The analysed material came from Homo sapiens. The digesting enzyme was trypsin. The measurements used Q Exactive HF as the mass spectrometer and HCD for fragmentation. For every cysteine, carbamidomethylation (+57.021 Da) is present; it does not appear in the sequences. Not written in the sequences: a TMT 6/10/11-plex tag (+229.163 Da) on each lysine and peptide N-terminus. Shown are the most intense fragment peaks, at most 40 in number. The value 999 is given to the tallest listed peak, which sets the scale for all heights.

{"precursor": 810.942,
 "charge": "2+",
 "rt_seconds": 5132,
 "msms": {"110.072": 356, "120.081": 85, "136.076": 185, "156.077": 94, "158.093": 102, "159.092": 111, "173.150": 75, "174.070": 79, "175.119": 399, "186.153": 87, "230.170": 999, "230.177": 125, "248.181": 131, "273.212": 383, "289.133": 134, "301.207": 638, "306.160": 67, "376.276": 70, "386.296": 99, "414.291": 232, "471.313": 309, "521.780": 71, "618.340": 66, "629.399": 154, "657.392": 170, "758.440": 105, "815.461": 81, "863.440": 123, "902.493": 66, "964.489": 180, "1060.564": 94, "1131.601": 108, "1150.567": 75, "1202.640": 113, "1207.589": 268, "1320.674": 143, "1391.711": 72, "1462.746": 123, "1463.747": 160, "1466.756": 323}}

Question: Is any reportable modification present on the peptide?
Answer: None.

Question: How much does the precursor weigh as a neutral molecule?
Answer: Using (m/z − 1.00728) × 2, the mass is 1619.869 Da.

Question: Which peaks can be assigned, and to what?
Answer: 175.119 = y1 +R, 306.160 = y2 +M, 618.340 = y6, 863.440 = y9 +GST, 964.489 = y10 +T, 1150.567 = y11 +W, 1207.589 = y12 +G, 1320.674 = y13 +L, 301.207 = b1 +A, 414.291 = b2 +L, 471.313 = b3 +G, 657.392 = b4 +W, 758.440 = b5 +T, 815.461 = b6 +G, 902.493 = b7 +S, 1060.564 = b9 +TG, 1131.601 = b10 +A, 1202.640 = b11 +A, 158.093 = y1-NH3, 289.133 = y2-NH3, 273.212 = a1, 386.296 = a2, 629.399 = a4, 159.092 = imm(W), 230.170 = tag ion

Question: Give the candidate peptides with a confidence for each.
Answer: ALGWTGSTGAALMR - 0.99

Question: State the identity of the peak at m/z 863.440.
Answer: The signal at m/z 863.440 corresponds to y9, namely the last 9 residues (GSTGAALMR), charge 1+.